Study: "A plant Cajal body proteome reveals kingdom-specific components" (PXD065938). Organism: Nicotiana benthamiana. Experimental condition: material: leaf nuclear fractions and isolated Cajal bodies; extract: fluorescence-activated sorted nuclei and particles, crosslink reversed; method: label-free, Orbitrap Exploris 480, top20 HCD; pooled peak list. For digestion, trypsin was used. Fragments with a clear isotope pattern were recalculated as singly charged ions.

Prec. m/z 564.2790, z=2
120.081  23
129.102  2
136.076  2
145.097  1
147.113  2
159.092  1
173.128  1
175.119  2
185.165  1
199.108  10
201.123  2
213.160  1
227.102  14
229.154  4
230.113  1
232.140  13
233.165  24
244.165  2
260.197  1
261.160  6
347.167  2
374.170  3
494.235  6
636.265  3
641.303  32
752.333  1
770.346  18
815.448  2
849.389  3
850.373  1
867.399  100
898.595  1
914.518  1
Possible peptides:
* FLPEFFDGR [near certain]
Chemical formula: C55H74N12O14; Theoretical neutral mass: 1126.5447 Da; Intensity explained: 91%; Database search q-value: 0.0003; Order not shown by the fragments: F1-L2
Ions assigned:
F immonium: 120.08
y1: 175.12
int(PE-CO): 199.11
int(PE): 227.10
y2: 232.14
a2: 233.17
b2: 261.16
y3: 347.17
int(PEF): 374.17
y4: 494.24
int(PEFFD): 636.27
y5: 641.30
y6-H2O: 752.33
y6: 770.35
y7-H2O: 849.39
y7-NH3: 850.37
y7: 867.40